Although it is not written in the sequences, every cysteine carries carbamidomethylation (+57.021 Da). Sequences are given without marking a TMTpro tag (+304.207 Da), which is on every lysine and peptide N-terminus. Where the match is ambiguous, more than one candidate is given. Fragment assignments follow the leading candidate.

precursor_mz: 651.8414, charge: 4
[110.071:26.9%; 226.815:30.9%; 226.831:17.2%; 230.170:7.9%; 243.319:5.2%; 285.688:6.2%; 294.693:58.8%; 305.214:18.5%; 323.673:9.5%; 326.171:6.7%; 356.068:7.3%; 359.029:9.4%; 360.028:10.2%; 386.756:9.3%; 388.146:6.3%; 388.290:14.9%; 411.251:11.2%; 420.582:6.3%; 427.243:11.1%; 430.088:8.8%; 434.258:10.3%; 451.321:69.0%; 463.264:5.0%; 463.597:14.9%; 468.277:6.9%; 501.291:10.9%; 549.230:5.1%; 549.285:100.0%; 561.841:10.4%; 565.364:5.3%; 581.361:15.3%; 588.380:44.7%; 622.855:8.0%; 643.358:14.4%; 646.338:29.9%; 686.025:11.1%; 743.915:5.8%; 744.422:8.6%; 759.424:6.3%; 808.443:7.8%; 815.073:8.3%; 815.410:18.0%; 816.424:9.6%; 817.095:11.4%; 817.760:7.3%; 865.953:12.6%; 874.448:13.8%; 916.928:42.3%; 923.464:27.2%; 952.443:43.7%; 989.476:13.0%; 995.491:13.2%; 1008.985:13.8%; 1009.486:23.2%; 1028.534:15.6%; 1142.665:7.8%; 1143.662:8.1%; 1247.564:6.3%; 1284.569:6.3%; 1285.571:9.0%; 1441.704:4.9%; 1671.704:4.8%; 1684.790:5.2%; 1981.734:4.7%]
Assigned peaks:
- 549.29: b2
- 451.32: y1
- 294.69: y2++
- 588.38: y2
- 952.44: b14++
- 916.93: b13++
- 646.34: b3
- 923.46: y13++
- 110.07: Imm-H
- 1009.49: b15++ M+1
- 305.21: tag ion
- 1028.53: y15++
- 1008.99: b15++
- 874.45: b5
- 989.48: b6
- 865.95: y12++
- 686.03: y15+++
- 501.29: y6++
- 434.26: b1
- 386.76: y4++
- 744.42: y10++ M+1
- 622.86: y8++
- 808.44: y11++
- 326.17: internal-DPL
- 759.42: b4
- 1247.56: b8
- 743.92: y10++
Sequences that fit:
* EDPLDDEEISRNDAIHK (confident, 99%)
Theoretical neutral mass: 2603.3324 Da
Precursor error: +1.6 ppm
Explained intensity: 64%
Protein: Putative secreted nuclease (Bd3507, Q6MHN3)
Observed mass: 2603.336 Da

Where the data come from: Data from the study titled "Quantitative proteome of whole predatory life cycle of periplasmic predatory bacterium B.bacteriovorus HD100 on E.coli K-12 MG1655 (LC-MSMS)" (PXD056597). Species sampled: Bdellovibrio bacteriovorus HD100. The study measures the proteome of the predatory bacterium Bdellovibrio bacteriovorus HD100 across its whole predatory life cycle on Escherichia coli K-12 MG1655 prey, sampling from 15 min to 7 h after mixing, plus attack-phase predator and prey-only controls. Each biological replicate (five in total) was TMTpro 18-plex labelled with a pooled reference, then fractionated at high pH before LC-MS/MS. Sample details: strain: HD100 and K-12 MG1655; material: cell pellet; genotype: wild type; medium: Ca/HEPES buffer. Proteins were cut into peptides with trypsin. Note that the instrument was Orbitrap Fusion Lumos.